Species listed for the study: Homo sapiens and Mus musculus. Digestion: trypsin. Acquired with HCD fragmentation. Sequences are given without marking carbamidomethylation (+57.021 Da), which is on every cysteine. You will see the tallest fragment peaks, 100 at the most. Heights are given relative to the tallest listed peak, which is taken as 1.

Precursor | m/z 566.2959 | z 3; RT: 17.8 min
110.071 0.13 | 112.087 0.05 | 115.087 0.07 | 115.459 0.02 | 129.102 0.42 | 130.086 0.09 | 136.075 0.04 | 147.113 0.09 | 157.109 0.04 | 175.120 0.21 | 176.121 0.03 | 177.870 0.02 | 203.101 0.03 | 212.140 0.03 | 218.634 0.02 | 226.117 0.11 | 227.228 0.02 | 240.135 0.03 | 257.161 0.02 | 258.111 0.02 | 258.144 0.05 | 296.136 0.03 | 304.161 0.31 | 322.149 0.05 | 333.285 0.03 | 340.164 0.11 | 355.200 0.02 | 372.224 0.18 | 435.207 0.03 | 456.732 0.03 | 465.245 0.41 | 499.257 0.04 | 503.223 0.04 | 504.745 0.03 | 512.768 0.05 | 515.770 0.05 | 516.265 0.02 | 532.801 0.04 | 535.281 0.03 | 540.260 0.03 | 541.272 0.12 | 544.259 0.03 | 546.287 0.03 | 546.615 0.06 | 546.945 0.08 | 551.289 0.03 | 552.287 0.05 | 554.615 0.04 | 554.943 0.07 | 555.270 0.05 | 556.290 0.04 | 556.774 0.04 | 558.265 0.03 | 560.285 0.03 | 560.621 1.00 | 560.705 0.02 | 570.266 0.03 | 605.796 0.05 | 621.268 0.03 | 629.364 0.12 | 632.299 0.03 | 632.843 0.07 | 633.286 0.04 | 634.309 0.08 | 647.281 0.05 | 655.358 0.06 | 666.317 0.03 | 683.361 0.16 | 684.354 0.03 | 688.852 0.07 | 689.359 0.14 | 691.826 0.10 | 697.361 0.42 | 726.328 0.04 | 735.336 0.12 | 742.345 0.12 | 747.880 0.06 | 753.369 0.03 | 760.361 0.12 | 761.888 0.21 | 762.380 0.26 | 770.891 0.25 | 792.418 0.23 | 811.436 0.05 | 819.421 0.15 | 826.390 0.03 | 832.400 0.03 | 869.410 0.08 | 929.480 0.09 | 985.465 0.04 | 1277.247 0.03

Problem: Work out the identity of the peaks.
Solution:
  112.087 imm. R-17
  136.075 imm. Y
  157.109 y1-18
  175.120 y1
  304.161 y2
  435.207 y7-17(2+)
  499.257 y8-17(2+)
  532.801 b8(2+)
  560.285 p-18(3+)
  560.621 p-17(3+)
  570.266 b4
  632.843 b10(2+)
  633.286 y5
  655.358 a5
  666.317 b5-17
  683.361 b5
  688.852 b11-17(2+)
  689.359 y11(2+)
  697.361 b11(2+)
  753.369 b12-17(2+)
  761.888 b12(2+)
  762.380 y12-17(2+)
  770.891 y12(2+)
  811.436 b6
  869.410 y7-17

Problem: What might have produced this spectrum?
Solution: RYSYLKPRAEEER - secure
Likely co-fragmented peptide: TTHYGSLPQK (2+), giving y1 147.113, b2 203.101, b3 340.164, y3 372.224, b4 503.223, y6 629.364, b6 647.281, b7 760.361, y8 929.480